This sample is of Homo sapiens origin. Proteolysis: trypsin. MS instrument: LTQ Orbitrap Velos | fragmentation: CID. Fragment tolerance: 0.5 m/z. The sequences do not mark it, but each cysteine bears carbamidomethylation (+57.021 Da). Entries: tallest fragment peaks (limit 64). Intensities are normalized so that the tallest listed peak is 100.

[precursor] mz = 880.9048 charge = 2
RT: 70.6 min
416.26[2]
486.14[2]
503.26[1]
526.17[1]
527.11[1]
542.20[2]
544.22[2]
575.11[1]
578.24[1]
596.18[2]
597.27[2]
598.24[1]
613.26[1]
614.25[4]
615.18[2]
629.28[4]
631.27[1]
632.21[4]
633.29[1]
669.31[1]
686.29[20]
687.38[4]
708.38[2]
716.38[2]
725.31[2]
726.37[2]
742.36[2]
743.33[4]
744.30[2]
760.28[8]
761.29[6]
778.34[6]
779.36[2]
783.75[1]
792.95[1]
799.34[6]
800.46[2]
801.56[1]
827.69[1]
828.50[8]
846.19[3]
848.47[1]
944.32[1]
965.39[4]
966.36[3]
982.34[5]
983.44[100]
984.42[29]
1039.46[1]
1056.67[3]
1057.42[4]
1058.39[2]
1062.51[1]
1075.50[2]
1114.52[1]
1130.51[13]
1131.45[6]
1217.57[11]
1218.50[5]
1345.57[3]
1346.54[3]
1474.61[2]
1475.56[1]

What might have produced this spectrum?
TGQEQSFPSLGSCNSR[Label:13C(6)]
Match confidence: 0.99

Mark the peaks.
{"y4": 542.20, "y5": 629.28, "y6": 686.29, "y7": 799.34, "y9": 983.44, "y10": 1130.51, "y11": 1217.57, "y12": 1345.57, "b5": 544.22, "b7": 778.34, "b10": 1075.50, "y9-H2O": 965.39, "b6-NH3": 614.25, "b7-H2O": 760.28, "b10-H2O": 1057.42, "b6-NH3+i": 615.18, "y6+i": 687.38, "b7+i": 779.36, "y7+i": 800.46, "y9+i": 984.42, "y10+i": 1131.45, "y11+i": 1218.50, "y12+i": 1346.54}

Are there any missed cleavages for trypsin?
Missed cleavages: none.

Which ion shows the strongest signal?
The m/z 983.44 peak is y9, meaning the last 9 residues (PSLGSCNSR), charge 1+.

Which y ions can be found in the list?
y4, y5, y6, y7, y9, y10, y11 and y12.

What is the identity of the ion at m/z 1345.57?
The peak at m/z 1345.57 comes from y12, that is, the last 12 residues (QSFPSLGSCNSR), charge 1+.